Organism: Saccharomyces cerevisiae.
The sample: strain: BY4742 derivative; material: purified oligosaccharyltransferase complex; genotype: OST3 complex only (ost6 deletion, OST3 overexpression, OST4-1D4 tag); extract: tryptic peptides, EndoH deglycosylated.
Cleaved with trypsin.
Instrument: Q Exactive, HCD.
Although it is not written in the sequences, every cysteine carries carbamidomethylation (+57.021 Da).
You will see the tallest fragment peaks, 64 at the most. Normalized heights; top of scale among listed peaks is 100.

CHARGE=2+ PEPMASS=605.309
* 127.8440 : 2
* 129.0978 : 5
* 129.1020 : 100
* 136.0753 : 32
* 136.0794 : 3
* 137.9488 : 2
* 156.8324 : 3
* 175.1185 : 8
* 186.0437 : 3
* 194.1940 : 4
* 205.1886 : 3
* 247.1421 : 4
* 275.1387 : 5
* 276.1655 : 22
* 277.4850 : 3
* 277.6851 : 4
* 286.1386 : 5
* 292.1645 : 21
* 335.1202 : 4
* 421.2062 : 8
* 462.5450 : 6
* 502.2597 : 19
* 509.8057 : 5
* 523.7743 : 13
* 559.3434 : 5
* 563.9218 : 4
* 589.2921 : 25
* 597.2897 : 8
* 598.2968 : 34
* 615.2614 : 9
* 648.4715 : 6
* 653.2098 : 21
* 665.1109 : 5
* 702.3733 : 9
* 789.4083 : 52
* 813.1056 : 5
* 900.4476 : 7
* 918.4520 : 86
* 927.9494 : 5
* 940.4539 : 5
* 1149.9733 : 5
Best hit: YKESLSPETR
Estimated confidence: very high, 99%
Calculated monoisotopic mass: 1208.6037 Da; Bonds covered: 8 of 9; From protein: Sterol O-acyltransferase 1 (ARE1, P25628); Position in protein: 335-344; Measured neutral mass: 1208.603 Da; Residues the ladder does not order: P7-E8
Peak annotations: 136.0753 -> immonium Y, 175.1185 -> y1+, 275.1387 -> b2-NH3+, 276.1655 -> y2+, 292.1645 -> b2+, 421.2062 -> b3+, 502.2597 -> y4+, 523.7743 -> y9++, 589.2921 -> y5+, 702.3733 -> y6+, 789.4083 -> y7+, 918.4520 -> y8+